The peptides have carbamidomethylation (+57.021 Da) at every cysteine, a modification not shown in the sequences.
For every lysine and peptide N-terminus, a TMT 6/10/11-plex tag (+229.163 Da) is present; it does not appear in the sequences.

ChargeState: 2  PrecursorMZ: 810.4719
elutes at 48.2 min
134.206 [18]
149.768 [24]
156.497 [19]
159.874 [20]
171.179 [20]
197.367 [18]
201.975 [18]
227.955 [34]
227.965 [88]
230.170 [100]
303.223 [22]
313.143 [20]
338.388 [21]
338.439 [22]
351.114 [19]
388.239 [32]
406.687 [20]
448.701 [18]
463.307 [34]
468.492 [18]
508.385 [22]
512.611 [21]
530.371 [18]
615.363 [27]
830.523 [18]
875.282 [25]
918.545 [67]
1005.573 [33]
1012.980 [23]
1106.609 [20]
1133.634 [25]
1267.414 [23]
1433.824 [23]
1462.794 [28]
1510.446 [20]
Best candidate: TGVGASPTGSLSK
Est. probability: 90%
Theoretical neutral mass: 1618.9296 Da
Precursor mass error: -0.2 ppm
From protein: Rho GTPase activating protein at 1A, isoform E (RhoGAP1A, X2JC00)
Residues: 445-457
Species: Drosophila melanogaster
Measured neutral mass: 1618.929 Da
Order taken from the database: T1-G2, G4-A5, P7-L11, S12-K13
Explained peaks: 230.170: cleaved tag; 303.223: a(1)+; 388.239: b(2)+; 463.307: y(2)+; 615.363: b(5)+; 918.545: y(7)+; 1005.573: y(8)+; 1133.634: y(10)+

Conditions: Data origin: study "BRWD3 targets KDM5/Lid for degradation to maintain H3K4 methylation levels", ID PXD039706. The sample is from Drosophila melanogaster. Experimental condition: material: embryos; time: 18-24 h after egg laying; extract: anti-HA immunoprecipitation; mixed conditions: BRWD3-HA IP and Oregon-R control IP, 3 replicates each. Enzyme: trypsin. Which instrument and fragmentation? Orbitrap Fusion and HCD.